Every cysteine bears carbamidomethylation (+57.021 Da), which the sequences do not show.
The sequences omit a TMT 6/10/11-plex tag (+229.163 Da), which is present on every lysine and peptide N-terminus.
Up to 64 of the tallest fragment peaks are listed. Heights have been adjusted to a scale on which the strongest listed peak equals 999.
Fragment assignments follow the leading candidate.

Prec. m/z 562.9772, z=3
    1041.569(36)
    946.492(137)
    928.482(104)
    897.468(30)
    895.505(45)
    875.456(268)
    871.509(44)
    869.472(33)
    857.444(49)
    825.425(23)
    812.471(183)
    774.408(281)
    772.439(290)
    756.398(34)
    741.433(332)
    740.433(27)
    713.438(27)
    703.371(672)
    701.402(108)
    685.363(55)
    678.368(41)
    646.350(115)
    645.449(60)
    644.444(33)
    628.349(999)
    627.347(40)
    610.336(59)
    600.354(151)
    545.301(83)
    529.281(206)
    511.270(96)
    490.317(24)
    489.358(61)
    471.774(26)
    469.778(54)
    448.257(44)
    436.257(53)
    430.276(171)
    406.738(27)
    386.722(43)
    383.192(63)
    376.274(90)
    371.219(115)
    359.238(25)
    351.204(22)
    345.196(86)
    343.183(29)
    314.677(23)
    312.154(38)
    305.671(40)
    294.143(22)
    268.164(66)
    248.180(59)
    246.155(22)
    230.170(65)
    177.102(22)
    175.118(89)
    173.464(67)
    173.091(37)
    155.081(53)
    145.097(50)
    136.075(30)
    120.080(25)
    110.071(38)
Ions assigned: 145.097 internal AT-CO, 155.081 internal AT-H2O, 173.091 internal AT, 175.118 y1, 230.170 tag ion, 246.155 y2, 314.677 y6-H2O++, 343.183 y7-H2O++, 345.196 b1, 359.238 y3, 430.276 y4, 511.270 b3-H2O, 529.281 b3, 545.301 y5, 600.354 a4, 610.336 b4-H2O, 628.349 b4, 646.350 y6, 685.363 y7-H2O, 703.371 y7, 713.438 a5, 741.433 b5, 756.398 y8-H2O, 774.408 y8, 812.471 b6, 857.444 y9-H2O, 875.456 y9, 895.505 b7-H2O, 928.482 y10-H2O, 946.492 y10, 1041.569 b9
Peptide: DPSVLATAGTDALAR (prob. 0.99)
Modified residues: only the fixed ones
Calculated monoisotopic mass: 1685.9151 Da
Error: -3.2 ppm
Backbone bonds with an ion: 13 of 14

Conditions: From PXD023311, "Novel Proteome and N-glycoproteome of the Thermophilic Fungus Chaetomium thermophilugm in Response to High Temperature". Sample organism: Thermochaetoides thermophila. Experimental condition: strain: CGMCC 3.17990; material: mycelium; medium: CCM medium; time: 3 days growth; temperature: 30, 50 and 55 °C mixed in one TMT set; fraction: 1. The proteins had been digested by trypsin. Precursors were fragmented using HCD; instrument: Q Exactive Plus.